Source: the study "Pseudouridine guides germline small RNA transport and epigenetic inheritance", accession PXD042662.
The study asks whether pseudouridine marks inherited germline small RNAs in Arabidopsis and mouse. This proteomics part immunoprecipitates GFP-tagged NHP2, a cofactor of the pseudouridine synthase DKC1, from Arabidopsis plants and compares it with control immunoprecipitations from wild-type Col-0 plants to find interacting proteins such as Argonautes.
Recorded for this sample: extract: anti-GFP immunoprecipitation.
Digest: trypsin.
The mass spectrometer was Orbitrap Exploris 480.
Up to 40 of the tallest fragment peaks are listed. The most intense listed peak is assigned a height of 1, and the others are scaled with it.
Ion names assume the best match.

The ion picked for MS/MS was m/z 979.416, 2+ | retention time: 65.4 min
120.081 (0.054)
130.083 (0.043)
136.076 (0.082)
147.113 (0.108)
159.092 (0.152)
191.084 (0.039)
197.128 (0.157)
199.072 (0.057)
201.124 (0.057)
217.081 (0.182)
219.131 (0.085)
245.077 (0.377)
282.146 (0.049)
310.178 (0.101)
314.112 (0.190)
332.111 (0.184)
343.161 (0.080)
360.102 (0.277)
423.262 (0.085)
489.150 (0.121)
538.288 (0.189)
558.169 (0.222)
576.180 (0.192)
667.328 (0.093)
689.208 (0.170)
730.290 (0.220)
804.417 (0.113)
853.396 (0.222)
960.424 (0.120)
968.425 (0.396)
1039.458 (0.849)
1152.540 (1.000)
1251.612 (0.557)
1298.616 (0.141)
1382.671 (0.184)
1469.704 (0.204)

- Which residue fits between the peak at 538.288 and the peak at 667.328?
  The distance between the peaks is 129.040, which fits the residue mass of glutamate (E), 129.043.

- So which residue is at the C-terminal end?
  The residue is lysine (K).

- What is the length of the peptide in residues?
  Length: 17 residues.

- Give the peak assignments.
  147.113 is y1 +K, 310.178 is y2 +Y, 423.262 is y3 +L, 538.288 is y4 +D, 667.328 is y5 +E, 853.396 is y7 +DA, 968.425 is y8 +D, 1039.458 is y9 +A, 1152.540 is y10 +L, 1251.612 is y11 +V, 1382.671 is y12 +M, 1469.704 is y13 +S, 245.077 is b2 +DE, 360.102 is b3 +D, 489.150 is b4 +E, 576.180 is b5 +S, 558.169 is b5-H2O, 689.208 is b6-H2O, 217.081 is a2, 332.111 is a3, 136.076 is imm(Y)

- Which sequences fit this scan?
  DEDESMVLADDAEDLYK
Confidence: 99%

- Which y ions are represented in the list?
  y1, y2, y3, y4, y5, y7, y8, y9, y10, y11, y12 and y13.

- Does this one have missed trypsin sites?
  None present.

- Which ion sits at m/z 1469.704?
  For m/z 1469.704, the assignment is y13: the last 13 residues (SMVLADDAEDLYK), charge 1+.

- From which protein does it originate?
  SART-1 family protein DOT2 (DOT2, Q9LFE0), residues 478 to 494 (not unique: other genes encoding it, 1).